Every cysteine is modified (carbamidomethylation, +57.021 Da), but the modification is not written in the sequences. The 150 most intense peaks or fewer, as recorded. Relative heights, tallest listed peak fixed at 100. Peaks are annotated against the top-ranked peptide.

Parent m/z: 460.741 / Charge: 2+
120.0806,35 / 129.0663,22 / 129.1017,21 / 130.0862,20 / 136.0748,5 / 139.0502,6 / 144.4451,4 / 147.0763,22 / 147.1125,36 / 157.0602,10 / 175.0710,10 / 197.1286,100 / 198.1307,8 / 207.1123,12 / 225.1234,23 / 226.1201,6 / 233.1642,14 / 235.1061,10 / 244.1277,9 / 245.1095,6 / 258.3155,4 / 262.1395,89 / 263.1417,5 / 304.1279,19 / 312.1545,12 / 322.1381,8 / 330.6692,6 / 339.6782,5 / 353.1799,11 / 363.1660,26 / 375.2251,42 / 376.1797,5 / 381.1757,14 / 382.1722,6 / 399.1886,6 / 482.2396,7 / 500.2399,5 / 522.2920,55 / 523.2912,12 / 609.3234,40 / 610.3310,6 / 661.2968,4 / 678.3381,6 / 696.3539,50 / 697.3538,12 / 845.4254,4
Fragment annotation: 120.08 [immonium F] | 129.10 [y1-H2O] | 130.09 [y1-NH3] | 147.08 [SS-CO internal] | 147.11 [y1] | 157.06 [SS-H2O internal] | 175.07 [SS internal] | 197.13 [a2] | 198.13 [a2+i] | 207.11 [b2-H2O] | 225.12 [b2] | 235.11 [SF internal] | 244.13 [y2-H2O] | 245.11 [y2-NH3] | 262.14 [y2] | 263.14 [y2+i] | 304.13 [SSF-H2O internal] | 312.15 [b3] | 322.14 [SSF internal] | 339.68 [y6-H2O(2+)] | 375.23 [y3] | 381.18 [b4-H2O] | 399.19 [b4] | 522.29 [y4] | 523.29 [y4+i] | 609.32 [y5] | 610.33 [y5+i] | 696.35 [y6] | 697.35 [y6+i]
Rank 1: (pyro)-ELSSFIDK, 75%; or another sequence or form, 25%
Neutral mass: 919.467 Da

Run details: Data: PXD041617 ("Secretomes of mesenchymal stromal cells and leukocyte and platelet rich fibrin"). Sample source (organism): Homo sapiens. Sample details: material: L-PRF conditioned medium; extract: conditioned medium, 3 kDa ultrafiltration. The peptides result from digestion with trypsin. Spectra were recorded on LTQ Orbitrap Elite using HCD fragmentation.